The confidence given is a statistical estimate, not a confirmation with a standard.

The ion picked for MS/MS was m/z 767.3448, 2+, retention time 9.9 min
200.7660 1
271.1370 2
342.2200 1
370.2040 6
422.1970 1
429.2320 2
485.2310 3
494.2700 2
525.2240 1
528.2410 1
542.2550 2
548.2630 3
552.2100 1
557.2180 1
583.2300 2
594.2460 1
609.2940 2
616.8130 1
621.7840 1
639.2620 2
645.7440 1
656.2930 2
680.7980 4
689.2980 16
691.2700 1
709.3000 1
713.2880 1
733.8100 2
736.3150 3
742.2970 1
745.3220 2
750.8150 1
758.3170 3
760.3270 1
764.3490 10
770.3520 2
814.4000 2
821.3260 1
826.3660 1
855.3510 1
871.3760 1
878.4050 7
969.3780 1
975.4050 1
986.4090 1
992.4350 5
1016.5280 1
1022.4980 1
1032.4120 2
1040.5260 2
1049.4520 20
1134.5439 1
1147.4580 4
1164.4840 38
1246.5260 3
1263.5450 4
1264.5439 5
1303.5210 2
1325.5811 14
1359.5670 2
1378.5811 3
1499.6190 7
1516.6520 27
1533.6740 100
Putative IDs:
  GVNVDGNNTDTSNAR: 99%
Chemical formula: C58H96N22O27
Calculated mass: 1532.6815 Da
Error: -4.2 ppm
Intensity explained: 70%
Backbone bonds with an ion: 10 of 14
Protein: SNF5-domain-containing protein (PDIGIT_LOCUS8049, A0A9W4UFW5)
Precursor neutral mass: 1532.675 Da
What each peak is:
y7 764.35
y8 +N 878.41
y9 +N 992.44
y10 +G 1049.45
y10^2+ 525.22
y11 +D 1164.48
y12 +V 1263.55
y13^2+ +N 689.30
b3 +GVN 271.14
b4 +V 370.20
b5 +D 485.23
b6 +G 542.26
b7 +N 656.29
b8 +N 770.35
b9 +T 871.38
b10 +D 986.41
b14 1359.57
y9-NH3 975.41
y10-NH3 1032.41
y11-NH3 1147.46
y12-NH3 1246.53
y13-NH3^2+ 680.80
b7-NH3 639.26
b10-NH3 969.38
p 1533.67
y12 isotope 1264.54

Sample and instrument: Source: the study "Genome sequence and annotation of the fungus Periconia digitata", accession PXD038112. Sampled organism(s): Periconia digitata. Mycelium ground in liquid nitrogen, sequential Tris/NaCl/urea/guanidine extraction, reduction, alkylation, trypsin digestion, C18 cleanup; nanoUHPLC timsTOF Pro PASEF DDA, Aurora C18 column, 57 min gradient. The sample: strain: Y3 (CNCM I-4278); material: mycelium. The proteins had been digested by trypsin. Instrument: timsTOF Pro.